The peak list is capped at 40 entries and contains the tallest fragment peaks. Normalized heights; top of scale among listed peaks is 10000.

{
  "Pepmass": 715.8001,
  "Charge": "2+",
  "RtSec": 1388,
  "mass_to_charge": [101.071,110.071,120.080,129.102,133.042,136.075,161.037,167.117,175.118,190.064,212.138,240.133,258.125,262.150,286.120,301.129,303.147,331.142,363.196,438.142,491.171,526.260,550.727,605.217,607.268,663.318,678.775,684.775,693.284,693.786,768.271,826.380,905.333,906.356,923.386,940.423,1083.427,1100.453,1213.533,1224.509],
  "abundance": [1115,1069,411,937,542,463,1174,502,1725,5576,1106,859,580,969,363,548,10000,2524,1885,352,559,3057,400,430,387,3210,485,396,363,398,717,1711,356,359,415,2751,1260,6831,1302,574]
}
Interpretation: (cam)-C(cam)LC(cam)NYHYTSR (confidence 0.90)
Modifications: carbamidomethylation on the N-terminus, carbamidomethylation on C1 and carbamidomethylation on C3
Formula: C59H87N19O19S2
Mass error: -0.7 ppm
Cleavages seen: 9 of 9
From protein: Iron starvation induced protein (ISIP2B, B7G9B1)
Taxon: Phaeodactylum tricornutum
Measured neutral mass: 1429.586 Da
Order taken from the database: none
Peak annotations:
110.071 → imm H
133.042 → imm C(cam)
136.075 → imm Y
175.118 → y1
190.064 → a1
262.150 → y2
301.129 → internal YH
303.147 → a2
331.142 → b2
363.196 → y3
438.142 → internal C(cam)NY
491.171 → b3
526.260 → y4
550.727 → y8++
605.217 → b4
607.268 → y9++
663.318 → y5
768.271 → b5
826.380 → y6
905.333 → b6
940.423 → y7
1083.427 → y8-NH3
1100.453 → y8
1213.533 → y9

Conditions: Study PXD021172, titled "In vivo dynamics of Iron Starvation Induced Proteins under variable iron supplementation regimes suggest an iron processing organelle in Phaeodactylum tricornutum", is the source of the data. This one is from Phaeodactylum tricornutum. Recorded for this sample: material: cells. The proteins had been digested by trypsin. Acquisition was done on Q Exactive Plus.